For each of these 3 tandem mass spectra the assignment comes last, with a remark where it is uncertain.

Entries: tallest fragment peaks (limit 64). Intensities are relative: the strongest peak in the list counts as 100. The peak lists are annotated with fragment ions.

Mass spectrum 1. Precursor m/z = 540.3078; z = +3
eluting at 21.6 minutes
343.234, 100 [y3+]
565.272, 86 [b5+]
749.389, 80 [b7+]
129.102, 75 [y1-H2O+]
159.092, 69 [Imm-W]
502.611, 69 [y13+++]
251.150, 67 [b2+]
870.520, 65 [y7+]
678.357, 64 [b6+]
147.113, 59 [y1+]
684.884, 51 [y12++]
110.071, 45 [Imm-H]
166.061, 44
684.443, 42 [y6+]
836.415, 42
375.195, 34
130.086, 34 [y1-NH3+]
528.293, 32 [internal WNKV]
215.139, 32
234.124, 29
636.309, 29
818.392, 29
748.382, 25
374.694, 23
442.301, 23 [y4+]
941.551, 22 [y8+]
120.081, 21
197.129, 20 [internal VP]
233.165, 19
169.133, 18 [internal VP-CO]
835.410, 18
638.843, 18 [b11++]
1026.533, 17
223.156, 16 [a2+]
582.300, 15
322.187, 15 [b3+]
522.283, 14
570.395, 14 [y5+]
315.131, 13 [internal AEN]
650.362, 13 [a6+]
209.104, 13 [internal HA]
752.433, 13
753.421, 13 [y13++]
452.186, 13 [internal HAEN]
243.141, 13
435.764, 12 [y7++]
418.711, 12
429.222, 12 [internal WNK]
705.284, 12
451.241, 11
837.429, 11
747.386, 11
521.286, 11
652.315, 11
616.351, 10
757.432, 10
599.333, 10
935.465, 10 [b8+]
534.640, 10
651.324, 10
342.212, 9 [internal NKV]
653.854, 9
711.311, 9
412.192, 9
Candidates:
* IHAENLAWNKVPVK	99%

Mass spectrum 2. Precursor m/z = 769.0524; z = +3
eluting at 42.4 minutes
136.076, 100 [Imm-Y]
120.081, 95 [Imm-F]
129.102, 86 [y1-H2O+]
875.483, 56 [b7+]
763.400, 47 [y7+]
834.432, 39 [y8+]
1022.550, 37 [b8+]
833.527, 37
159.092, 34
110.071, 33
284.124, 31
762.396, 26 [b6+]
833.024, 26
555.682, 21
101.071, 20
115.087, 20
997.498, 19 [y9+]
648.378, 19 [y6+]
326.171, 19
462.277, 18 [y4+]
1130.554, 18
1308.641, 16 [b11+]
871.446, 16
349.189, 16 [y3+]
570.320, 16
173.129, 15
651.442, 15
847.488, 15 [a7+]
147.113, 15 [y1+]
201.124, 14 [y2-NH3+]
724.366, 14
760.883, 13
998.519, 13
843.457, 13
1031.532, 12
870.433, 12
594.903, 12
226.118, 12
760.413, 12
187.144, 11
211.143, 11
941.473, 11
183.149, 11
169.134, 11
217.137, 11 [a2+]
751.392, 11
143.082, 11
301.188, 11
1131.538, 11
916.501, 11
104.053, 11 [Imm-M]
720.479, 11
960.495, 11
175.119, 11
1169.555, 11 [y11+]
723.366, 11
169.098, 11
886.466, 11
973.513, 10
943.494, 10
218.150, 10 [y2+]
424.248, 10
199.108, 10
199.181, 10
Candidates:
* IMVRDFLFNGDYADSVIMAK	99%

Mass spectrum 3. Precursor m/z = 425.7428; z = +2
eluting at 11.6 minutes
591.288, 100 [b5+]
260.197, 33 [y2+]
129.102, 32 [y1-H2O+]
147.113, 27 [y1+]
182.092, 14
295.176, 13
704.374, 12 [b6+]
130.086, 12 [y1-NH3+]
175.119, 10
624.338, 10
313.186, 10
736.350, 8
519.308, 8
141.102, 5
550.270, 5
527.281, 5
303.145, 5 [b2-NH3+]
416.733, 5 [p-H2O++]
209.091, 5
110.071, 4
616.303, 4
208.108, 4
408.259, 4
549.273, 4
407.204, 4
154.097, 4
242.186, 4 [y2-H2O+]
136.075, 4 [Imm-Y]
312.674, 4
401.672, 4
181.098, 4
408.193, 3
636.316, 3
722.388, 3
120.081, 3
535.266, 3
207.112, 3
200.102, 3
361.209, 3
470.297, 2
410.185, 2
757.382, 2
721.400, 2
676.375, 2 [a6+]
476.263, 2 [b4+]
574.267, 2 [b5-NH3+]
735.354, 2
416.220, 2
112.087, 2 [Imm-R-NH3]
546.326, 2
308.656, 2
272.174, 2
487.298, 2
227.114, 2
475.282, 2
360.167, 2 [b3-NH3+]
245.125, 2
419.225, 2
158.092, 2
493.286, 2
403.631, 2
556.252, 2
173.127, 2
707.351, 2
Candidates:
* YRGVDLK	80%
* something else	20%

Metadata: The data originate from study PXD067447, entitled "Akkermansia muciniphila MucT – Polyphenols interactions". The origin of the sample is Akkermansia muciniphila ATCC BAA-835. Cell pellets lysed by sonication in Tris buffer, proteins reduced, alkylated and trypsin digested; peptides analysed by nanoLC-MS/MS on an nLC1000 with an Orbitrap Exploris 480. Conditions of this sample: strain: MucT (ATCC BAA-835); material: cells; medium: basal medium; treatment: vehicle control; time: 21 h. The protease used was trypsin. Mass spectrometer: Orbitrap Exploris 480. Fragmentation method: HCD.